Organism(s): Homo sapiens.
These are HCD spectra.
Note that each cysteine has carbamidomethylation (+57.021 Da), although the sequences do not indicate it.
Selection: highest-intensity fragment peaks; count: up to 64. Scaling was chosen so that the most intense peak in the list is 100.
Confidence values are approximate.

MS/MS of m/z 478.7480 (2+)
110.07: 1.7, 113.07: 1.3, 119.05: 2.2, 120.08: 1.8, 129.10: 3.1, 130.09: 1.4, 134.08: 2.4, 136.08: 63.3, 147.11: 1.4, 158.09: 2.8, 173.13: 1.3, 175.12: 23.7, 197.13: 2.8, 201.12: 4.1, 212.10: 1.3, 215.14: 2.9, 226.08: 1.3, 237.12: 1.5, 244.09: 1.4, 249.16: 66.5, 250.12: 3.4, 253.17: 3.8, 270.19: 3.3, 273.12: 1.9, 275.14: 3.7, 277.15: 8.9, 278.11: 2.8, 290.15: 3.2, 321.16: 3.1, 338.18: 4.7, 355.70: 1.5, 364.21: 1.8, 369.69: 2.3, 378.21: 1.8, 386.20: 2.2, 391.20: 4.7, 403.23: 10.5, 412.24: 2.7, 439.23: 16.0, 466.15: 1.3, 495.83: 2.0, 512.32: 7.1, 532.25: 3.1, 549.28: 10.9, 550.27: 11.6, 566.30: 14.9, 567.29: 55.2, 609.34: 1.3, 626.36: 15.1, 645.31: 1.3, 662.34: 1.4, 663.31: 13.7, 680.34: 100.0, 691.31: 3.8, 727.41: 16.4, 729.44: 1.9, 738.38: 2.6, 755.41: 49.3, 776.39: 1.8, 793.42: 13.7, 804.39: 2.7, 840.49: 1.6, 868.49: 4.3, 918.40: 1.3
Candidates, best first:
1. YINYLDR (0.99)
Calculated mass: 955.4763 Da
Bonds covered: 6 of 6
Source protein: WD repeat-containing protein 1 (WDR1, O75083)
Fragment ions: 136.08 is immonium Y, 158.09 is y1-NH3, 175.12 is y1, 249.16 is a2, 250.12 is int. NY-CO, 273.12 is y2-NH3, 277.15 is b2, 278.11 is int. NY, 290.15 is y2, 386.20 is y3-NH3, 391.20 is b3, 403.23 is y3, 566.30 is y4, 663.31 is y5-NH3, 680.34 is y5, 776.39 is y6-NH3, 793.42 is y6